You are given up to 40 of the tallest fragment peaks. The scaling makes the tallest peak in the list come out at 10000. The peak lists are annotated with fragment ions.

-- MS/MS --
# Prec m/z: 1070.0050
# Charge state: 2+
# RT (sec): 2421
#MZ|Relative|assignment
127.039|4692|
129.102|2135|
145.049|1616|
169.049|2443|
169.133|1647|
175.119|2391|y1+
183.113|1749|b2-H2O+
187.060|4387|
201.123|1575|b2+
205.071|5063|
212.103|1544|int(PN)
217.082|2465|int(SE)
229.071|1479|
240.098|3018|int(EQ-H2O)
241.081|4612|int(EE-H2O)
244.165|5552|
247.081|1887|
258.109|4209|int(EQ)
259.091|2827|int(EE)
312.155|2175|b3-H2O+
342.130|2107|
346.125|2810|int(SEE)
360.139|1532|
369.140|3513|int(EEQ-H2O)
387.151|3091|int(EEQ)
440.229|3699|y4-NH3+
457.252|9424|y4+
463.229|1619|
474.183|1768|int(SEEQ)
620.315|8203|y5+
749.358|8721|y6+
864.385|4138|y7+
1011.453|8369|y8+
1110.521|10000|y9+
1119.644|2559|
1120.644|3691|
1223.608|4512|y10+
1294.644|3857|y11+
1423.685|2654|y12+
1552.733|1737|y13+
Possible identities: {"ISEEQEEAIVFDEYPNAR": 0.90}
PTMs: none | Calculated mass: 2137.9804 Da | Mass error: +7.0 ppm | Share of listed intensity explained: 71% | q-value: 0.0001 | Observed mass: 2137.995 Da | Cleavage: one end was not made by the enzyme

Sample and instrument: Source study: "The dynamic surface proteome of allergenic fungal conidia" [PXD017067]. The study profiles surface-exposed and secreted proteins of allergenic fungal conidia by trypsin shaving, comparing the Aspergillus fumigatus surface proteome across growth temperatures and germination stages, and extends the comparison to Alternaria alternata, Penicillium rubens and Cladosporium herbarum. Experimental condition: organism: Alternaria alternata; material: resting conidia. Enzymatic digestion was performed using trypsin. Acquisition instrument: Q Exactive.